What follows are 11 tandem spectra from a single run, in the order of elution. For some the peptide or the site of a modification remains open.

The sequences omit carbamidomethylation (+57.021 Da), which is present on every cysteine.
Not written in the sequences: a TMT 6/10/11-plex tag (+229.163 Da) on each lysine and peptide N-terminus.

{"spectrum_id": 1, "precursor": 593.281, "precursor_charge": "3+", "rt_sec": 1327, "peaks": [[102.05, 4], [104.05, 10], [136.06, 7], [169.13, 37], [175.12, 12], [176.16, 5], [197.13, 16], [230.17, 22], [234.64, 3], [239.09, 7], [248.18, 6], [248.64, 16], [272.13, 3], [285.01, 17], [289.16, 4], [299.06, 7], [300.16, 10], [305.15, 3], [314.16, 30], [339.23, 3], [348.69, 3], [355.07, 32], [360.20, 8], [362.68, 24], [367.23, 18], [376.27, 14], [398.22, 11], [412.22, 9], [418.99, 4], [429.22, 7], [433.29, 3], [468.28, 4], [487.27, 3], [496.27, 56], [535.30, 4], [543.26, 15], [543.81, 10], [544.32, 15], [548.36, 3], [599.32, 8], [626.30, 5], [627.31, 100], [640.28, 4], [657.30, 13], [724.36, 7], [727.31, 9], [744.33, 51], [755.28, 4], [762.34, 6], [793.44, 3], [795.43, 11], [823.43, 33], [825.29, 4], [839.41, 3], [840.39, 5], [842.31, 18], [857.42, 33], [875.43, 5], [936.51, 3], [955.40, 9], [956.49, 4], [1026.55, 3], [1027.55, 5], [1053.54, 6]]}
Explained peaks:
- y1+ +R, 175.12
- y2+ +N, 289.16
- y3+ +A, 360.20
- y6+ +NNS(ph), 755.28
- y7+ +S, 842.31
- y8+ +I, 955.40
- b1+ +H, 367.23
- b2+ +E, 496.27
- b2++, 248.64
- b3+ +M, 627.31
- b3++, 314.16
- b4+ +P, 724.36
- b4++, 362.68
- b5+ +V, 823.43
- b5++, 412.22
- b6+ +I, 936.51
- y2-NH3+, 272.13
- y4-H3PO4+, 429.22
- y5-H3PO4+, 543.26
- y6-H3PO4+, 657.30
- y7-H3PO4+, 744.33
- y7-NH3+, 825.29
- y8-H3PO4+, 857.42
- y9-H3PO4+, 956.49
- y10-H3PO4+, 1053.54
- b3-H2O++, 305.15
- a1+, 339.23
- a2+, 468.28
- a3+, 599.32
- a5+, 795.43
- int(PV-CO), 169.13
- int(PV), 197.13
- imm E, 102.05
- imm M, 104.05
- cleaved tag, 230.17
Best match: HEMPVISNNS(ph)ANR
P(correct): 0.99

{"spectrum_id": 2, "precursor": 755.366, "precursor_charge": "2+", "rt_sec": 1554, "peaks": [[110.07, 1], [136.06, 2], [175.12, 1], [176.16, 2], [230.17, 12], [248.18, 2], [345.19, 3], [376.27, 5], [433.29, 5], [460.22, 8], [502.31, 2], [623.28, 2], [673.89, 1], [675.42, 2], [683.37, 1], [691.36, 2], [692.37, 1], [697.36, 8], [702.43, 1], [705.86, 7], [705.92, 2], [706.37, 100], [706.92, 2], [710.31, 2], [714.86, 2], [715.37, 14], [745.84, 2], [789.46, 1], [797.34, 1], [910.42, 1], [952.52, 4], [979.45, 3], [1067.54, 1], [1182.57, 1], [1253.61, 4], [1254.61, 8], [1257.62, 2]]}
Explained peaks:
- y1+ +K, 376.27
- y2+ +G, 433.29
- b1+ +D, 345.19
- b2+ +D, 460.22
- b3+ +Y, 623.28
- b4+ +S, 710.31
- b5+ +S, 797.34
- b6+ +L, 910.42
- y3-H3PO4+, 502.31
- y5-H3PO4+, 702.43
- y6-H3PO4+, 789.46
- y7-H3PO4+, 952.52
- y8-H3PO4+, 1067.54
- b7-H3PO4+, 979.45
- p-H3PO4++, 706.37
- cleaved tag, 230.17
Best match: DDYSSLS(ph)GK
P(correct): 0.99

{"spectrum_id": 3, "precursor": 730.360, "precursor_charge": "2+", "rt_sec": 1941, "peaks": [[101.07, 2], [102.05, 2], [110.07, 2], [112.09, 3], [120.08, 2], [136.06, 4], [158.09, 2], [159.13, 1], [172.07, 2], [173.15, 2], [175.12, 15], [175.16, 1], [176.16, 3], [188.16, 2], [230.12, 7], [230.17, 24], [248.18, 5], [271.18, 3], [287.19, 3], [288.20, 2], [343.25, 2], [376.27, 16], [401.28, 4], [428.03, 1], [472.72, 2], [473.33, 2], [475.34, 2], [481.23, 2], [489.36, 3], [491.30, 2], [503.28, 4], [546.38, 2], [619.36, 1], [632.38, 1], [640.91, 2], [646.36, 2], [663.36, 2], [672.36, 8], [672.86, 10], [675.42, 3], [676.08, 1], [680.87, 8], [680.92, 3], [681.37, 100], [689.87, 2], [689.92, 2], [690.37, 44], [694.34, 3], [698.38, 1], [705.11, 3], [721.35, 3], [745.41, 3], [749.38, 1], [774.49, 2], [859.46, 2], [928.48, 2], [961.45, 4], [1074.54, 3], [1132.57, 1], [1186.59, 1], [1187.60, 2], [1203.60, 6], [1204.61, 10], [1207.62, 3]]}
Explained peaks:
- y1+ +R, 175.12
- y2+ +I, 288.20
- y3+ +I, 401.28
- y6+ +NTE, 745.41
- y7+ +N, 859.46
- b1+ +G, 287.19
- y1-NH3+, 158.09
- y2-NH3+, 271.18
- y8-H3PO4+, 928.48
- b3-H3PO4+, 503.28
- b7-H3PO4+, 961.45
- b8-H3PO4+, 1074.54
- p-H3PO4++, 681.37
- p-H2O++, 721.35
- imm E, 102.05
- imm R-NH3, 112.09
- imm F, 120.08
- cleaved tag, 230.17
Best match: GFS(ph)NNTEIIR
P(correct): 0.95

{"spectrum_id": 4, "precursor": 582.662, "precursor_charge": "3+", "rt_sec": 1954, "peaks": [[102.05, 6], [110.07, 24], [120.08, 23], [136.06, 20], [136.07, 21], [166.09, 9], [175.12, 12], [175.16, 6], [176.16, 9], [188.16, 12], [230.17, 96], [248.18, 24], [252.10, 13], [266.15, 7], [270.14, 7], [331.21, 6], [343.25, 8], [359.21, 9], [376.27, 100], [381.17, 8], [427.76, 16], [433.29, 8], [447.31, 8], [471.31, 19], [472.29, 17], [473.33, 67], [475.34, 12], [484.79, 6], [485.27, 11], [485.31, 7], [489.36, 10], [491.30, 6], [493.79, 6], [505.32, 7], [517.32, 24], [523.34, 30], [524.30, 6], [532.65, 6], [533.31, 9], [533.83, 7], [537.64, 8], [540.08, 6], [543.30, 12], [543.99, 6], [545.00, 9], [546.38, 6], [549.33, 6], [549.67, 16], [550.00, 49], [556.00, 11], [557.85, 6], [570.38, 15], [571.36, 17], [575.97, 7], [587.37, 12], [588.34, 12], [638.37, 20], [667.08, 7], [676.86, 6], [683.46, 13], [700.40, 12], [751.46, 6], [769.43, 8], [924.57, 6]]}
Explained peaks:
- y1+ +K, 376.27
- y2+ +P, 473.33
- y3+ +N, 587.37
- b3+ +AGI, 471.31
- b4+ +V, 570.38
- b5+ +I, 683.46
- b8-H3PO4+, 924.57
- b10-H3PO4++, 588.34
- p-H3PO4+++, 550.00
- imm H, 110.07
- cleaved tag, 230.17
Best match: AGIVITAS(ph)HNPK
P(correct): 0.70
Other possibilities: AGIVIT(ph)ASHNPK (0.30)
The peaks do not settle the modification site.

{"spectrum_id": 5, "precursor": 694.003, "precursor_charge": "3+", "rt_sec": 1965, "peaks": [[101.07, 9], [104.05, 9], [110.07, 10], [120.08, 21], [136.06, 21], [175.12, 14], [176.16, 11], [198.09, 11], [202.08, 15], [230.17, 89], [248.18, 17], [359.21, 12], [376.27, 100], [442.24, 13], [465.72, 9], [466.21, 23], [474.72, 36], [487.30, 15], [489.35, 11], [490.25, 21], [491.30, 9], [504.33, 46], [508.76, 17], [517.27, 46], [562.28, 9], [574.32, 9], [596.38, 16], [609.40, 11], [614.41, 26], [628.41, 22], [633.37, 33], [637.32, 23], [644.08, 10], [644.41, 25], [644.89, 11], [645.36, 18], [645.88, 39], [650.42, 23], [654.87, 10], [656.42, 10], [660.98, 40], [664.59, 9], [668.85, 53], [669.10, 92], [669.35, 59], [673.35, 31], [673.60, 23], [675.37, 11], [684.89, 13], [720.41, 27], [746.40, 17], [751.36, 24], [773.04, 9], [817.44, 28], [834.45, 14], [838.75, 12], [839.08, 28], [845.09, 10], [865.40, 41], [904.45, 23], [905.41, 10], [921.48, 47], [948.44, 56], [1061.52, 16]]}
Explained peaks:
- y1+ +K, 376.27
- y2+ +Q, 504.33
- y3+ +E, 633.37
- y4+ +S, 720.41
- y5+ +N, 834.45
- y6+ +S, 921.48
- b1+ +E, 359.21
- b2+ +M, 490.25
- b3+ +F, 637.32
- b4+ +N, 751.36
- b5+ +N, 865.40
- y2-NH3+, 487.30
- y6-NH3+, 904.45
- y10-H3PO4++, 673.35
- b6-H3PO4+, 948.44
- b7-H3PO4+, 1061.52
- imm Q, 101.07
- imm M, 104.05
- imm F, 120.08
- cleaved tag, 230.17
Best match: EMFNNT(ph)ISNSEQK
P(correct): 0.90

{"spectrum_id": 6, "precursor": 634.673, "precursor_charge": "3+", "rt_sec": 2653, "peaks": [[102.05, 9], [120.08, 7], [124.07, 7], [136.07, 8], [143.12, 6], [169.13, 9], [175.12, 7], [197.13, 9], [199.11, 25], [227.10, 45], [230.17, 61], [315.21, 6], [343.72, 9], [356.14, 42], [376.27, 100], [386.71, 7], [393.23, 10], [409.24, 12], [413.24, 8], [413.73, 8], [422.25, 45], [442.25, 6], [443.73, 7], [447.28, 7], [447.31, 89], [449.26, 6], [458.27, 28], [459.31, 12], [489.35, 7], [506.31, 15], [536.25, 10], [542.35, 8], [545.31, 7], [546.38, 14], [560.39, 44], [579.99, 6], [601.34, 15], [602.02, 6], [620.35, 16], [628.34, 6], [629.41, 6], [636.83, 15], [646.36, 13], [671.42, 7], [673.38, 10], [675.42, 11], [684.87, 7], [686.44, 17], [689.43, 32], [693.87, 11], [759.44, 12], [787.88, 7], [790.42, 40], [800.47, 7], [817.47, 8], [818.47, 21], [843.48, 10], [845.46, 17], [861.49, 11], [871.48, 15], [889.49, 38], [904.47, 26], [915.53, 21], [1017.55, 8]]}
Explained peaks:
- y1+ +K, 376.27
- y2+ +A, 447.31
- y3+ +L, 560.39
- y4+ +E, 689.43
- y5+ +E, 818.47
- y6+ +P, 915.53
- y6++, 458.27
- b1+ +Y, 393.23
- b2+ +L, 506.31
- b3+ +N, 620.35
- y4-H2O+, 671.42
- y5-H2O+, 800.47
- y6-H2O++, 449.26
- b5-H3PO4+, 790.42
- b6-H3PO4+, 889.49
- int(VP-CO), 169.13
- int(VP), 197.13
- int(PE-CO), 199.11
- int(PE), 227.10
- int(PEE), 356.14
- imm E, 102.05
- imm Y, 136.07
- cleaved tag, 230.17
Best match: YLNT(ph)SVPEELAK
P(correct): 0.55
Other possibilities: YLNTS(ph)VPEELAK (0.40)
The peaks do not settle the modification site.

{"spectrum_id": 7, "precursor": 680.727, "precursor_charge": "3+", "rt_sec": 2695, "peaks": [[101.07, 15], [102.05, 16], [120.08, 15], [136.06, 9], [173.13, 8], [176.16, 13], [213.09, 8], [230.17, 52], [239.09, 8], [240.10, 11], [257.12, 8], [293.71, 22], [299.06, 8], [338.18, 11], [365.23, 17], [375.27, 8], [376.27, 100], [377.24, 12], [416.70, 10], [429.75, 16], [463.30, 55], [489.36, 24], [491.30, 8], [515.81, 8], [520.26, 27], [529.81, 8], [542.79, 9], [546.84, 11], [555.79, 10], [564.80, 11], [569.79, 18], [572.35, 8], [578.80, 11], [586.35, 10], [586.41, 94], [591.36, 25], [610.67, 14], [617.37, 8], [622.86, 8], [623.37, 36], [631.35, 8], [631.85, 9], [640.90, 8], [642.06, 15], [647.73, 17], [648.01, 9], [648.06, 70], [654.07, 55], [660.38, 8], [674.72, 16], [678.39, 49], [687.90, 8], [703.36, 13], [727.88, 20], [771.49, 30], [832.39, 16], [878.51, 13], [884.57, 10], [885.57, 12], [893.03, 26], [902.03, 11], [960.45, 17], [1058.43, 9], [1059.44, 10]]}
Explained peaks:
- y1+ +K, 376.27
- y2+ +I, 489.36
- y3+ +P, 586.41
- y3++, 293.71
- y5+ +GQ, 771.49
- y6+ +I, 884.57
- b1+ +F, 377.24
- b7++, 578.80
- b10++ +IGQ, 727.88
- b4-H3PO4++, 365.23
- b5-H3PO4++, 429.75
- b6-H2O++, 520.26
- b7-H3PO4++, 529.81
- b7-H2O++, 569.79
- b8-H3PO4++, 586.35
- p-H3PO4+++, 648.06
- p-H2O+++, 674.72
- imm Q, 101.07
- imm E, 102.05
- imm F, 120.08
- cleaved tag, 230.17
- y6+ iso1, 885.57
Best match: FLRT(ph)ETVIGQPIK
P(correct): 0.99

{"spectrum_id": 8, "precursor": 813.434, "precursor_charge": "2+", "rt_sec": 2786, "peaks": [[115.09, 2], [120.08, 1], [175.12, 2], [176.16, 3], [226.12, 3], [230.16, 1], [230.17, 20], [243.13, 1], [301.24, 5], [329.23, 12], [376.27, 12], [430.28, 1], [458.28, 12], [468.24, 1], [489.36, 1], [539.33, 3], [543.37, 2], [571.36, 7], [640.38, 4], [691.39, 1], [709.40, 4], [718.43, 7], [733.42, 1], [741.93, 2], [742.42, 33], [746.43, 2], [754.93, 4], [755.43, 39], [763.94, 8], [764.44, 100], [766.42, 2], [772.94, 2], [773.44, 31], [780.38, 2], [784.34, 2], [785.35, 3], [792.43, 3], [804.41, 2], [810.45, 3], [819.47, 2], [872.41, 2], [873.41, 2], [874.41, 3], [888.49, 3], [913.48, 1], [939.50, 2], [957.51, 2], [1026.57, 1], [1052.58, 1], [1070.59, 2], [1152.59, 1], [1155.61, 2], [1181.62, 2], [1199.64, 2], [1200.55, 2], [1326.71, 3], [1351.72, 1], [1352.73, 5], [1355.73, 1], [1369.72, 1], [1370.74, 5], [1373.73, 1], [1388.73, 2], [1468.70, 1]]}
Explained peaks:
- y1+ +K, 376.27
- y2+ +Y, 539.33
- y3+ +T, 640.38
- b1+ +V, 329.23
- b2+ +E, 458.28
- b3+ +L, 571.36
- b4+ +F, 718.43
- b5+ +T, 819.47
- y4-H3PO4+, 709.40
- y5-H3PO4+, 810.45
- y6-H3PO4+, 957.51
- y7-H3PO4+, 1070.59
- y8-H3PO4+, 1199.64
- b6-H3PO4+, 888.49
- b8-H3PO4+, 1152.59
- a1+, 301.24
- a2+, 430.28
- a3+, 543.37
- p-H3PO4++, 764.44
- p-H2O++, 804.41
- int(EL), 243.13
- imm F, 120.08
- cleaved tag, 230.17
Best match: VELFTS(ph)TYK
P(correct): 0.98

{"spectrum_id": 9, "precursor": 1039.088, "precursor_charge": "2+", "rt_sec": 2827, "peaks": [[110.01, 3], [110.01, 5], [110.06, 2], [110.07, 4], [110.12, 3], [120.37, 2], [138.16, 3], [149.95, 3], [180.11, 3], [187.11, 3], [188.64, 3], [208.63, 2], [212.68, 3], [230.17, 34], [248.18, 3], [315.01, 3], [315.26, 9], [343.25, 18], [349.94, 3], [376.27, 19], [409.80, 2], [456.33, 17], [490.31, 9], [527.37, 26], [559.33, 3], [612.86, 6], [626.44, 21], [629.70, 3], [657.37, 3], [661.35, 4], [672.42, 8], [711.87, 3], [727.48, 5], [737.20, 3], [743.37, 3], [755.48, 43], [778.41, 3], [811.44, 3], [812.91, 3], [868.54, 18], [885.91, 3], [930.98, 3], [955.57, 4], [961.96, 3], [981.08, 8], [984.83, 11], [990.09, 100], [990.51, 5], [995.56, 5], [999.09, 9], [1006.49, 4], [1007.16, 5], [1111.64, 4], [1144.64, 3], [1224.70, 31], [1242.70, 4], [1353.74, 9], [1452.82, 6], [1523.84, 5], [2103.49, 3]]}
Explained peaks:
- y1+ +K, 376.27
- y3+ +GG, 490.31
- b1+ +I, 343.25
- b2+ +I, 456.33
- b3+ +A, 527.37
- b4+ +V, 626.44
- b5+ +E, 755.48
- b9+, 1111.64
- y4-H3PO4+, 559.33
- y5-H3PO4+, 672.42
- y7-H3PO4+, 868.54
- y8-H3PO4+, 955.57
- y11-H3PO4+, 1224.70
- y11-H3PO4++, 612.86
- y12-H3PO4+, 1353.74
- y13-H3PO4+, 1452.82
- y14-H3PO4+, 1523.84
- a1+, 315.26
- a5+, 727.48
- p-H3PO4++, 990.09
- cleaved tag, 230.17
Best match: IIAVEPATSPVLS(ph)GGK
P(correct): 0.99

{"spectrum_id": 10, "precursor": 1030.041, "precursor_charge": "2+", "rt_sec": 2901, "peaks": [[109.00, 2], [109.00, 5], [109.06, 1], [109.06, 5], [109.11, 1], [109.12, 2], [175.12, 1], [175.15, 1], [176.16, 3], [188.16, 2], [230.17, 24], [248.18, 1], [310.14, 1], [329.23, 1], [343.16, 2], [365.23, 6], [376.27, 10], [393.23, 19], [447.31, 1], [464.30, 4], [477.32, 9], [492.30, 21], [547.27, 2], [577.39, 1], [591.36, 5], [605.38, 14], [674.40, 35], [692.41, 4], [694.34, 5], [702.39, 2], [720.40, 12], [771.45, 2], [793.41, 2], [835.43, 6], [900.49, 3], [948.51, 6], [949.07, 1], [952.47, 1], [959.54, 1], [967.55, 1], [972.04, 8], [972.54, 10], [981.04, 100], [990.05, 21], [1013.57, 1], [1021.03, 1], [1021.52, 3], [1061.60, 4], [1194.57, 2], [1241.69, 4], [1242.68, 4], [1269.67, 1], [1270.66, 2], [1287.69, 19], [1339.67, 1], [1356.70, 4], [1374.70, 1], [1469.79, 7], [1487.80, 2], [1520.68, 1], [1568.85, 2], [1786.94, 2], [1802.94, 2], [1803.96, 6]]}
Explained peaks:
- y1+ +K, 376.27
- y2+ +T, 477.32
- y3+ +N, 591.36
- y4+ +E, 720.40
- y5+ +D, 835.43
- y6+ +L, 948.51
- y7+ +L, 1061.60
- y9+ +PE, 1287.69
- b1+ +Y, 393.23
- b2+ +V, 492.30
- b3+ +I, 605.38
- b9+, 1339.67
- y4-H2O+, 702.39
- y9-H2O+, 1269.67
- y9-NH3+, 1270.66
- y10-H3PO4+, 1356.70
- y11-H3PO4+, 1469.79
- y12-H3PO4+, 1568.85
- b4-H3PO4+, 674.40
- b5-H3PO4+, 771.45
- b6-H3PO4+, 900.49
- b7-H3PO4+, 1013.57
- b9-H3PO4+, 1241.69
- a1+, 365.23
- a2+, 464.30
- a3+, 577.39
- p-H3PO4++, 981.04
- p-H2O++, 1021.03
- p-NH3++, 1021.52
- cleaved tag, 230.17
Best match: YVIS(ph)PELLDENTK
P(correct): 0.99

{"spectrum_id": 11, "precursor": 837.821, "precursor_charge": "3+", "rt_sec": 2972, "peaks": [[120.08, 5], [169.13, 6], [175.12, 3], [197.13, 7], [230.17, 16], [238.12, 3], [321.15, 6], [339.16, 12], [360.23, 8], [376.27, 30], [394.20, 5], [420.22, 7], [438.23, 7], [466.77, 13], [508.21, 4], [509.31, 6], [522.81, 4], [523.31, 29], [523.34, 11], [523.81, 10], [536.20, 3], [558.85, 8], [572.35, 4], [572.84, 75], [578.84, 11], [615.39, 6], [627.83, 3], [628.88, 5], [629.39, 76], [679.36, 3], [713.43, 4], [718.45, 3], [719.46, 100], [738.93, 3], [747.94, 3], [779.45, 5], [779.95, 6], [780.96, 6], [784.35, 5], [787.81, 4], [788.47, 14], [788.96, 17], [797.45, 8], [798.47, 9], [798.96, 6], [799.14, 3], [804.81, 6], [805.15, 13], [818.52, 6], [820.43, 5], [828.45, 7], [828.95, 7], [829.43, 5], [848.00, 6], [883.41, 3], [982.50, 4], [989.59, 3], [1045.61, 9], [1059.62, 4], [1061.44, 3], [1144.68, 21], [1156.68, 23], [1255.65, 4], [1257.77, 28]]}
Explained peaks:
- y1+ +K, 376.27
- y2+ +F, 523.34
- y4+ +PV, 719.46
- y4++, 360.23
- y5+ +V, 818.52
- y9++, 627.83
- b4++, 466.77
- b5+ +I, 1045.61
- b6+ +V, 1144.68
- b6++, 572.84
- b7+ +I, 1257.77
- b7++, 629.39
- b9++ +PA, 713.43
- y8-H3PO4+, 1059.62
- y9-H3PO4+, 1156.68
- y9-H3PO4++, 578.84
- b10-H3PO4++, 747.94
- b11-H3PO4++, 798.47
- b12-H3PO4++, 848.00
- p-H3PO4+++, 805.15
- int(VP-CO), 169.13
- int(VP), 197.13
- int(PAS(ph)TV), 536.20
- imm F, 120.08
- cleaved tag, 230.17
Best match: SKEEIVIPAS(ph)TVPVFK
P(correct): 0.90
Other possibilities: SKEEIVIPAST(ph)VPVFK (0.10)
The peaks do not settle the modification site.

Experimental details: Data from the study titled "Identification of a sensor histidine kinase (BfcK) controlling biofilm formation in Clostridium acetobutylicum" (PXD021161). Origin (species): Clostridium acetobutylicum. Phosphoproteomic comparison of Clostridium acetobutylicum strains, including a histidine kinase (bfcK) disruptant that loses biofilm formation, grown in P2 medium. Cells were sampled at 12 h (exponential) and 36 h (solventogenesis) and analysed by TMT-labelled proteomics and phosphoproteomics. Recorded for this sample: medium: P2 fermentation medium. The enzyme used for digestion was trypsin. Acquired on Q Exactive with HCD.